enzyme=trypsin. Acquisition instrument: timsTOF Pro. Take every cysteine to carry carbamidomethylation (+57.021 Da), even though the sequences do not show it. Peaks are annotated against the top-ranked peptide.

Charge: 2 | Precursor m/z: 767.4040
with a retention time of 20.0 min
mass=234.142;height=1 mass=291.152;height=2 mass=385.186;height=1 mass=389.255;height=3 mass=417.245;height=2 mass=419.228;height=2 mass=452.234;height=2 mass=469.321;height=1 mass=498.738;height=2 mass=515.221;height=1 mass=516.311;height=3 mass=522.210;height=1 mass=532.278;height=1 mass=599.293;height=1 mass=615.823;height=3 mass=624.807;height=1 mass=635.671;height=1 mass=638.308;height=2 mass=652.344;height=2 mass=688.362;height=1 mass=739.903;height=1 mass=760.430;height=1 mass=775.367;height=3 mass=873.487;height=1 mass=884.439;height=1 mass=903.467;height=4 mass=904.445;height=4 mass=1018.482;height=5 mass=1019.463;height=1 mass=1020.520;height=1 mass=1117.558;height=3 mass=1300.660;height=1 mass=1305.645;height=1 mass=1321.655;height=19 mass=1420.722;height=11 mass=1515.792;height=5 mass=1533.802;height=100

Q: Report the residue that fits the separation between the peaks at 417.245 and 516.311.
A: Observed 99.066, residue mass 99.068, matched to valine (V).

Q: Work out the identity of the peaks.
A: 234.142 y2 +SK, 419.228 y4 +NA, 775.367 y7 +NNQ, 903.467 y8 +K, 452.234 y8(2+), 1018.482 y9 +D, 1117.558 y10 +V, 1321.655 y12 +GF, 1420.722 y13 +V, 417.245 b4, 516.311 b5 +V, 873.487 b8 +DKN, 1300.660 b12, 389.255 a4, 1533.802 parent

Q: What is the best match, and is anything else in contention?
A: IVGFVDKNNQNASK
Confidence: 0.99

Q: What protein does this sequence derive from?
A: Polysaccharide biosynthesis protein (BKM63_02995, A0A1J7CBR6), residues 200 to 213; number of other genes with the same peptide: 1.

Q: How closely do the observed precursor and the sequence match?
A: Expected m/z 767.4046; deviation -0.8 ppm.

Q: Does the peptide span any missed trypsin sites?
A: missed=1; after K7.

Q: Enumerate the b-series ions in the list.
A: b4, b5, b8 and b12.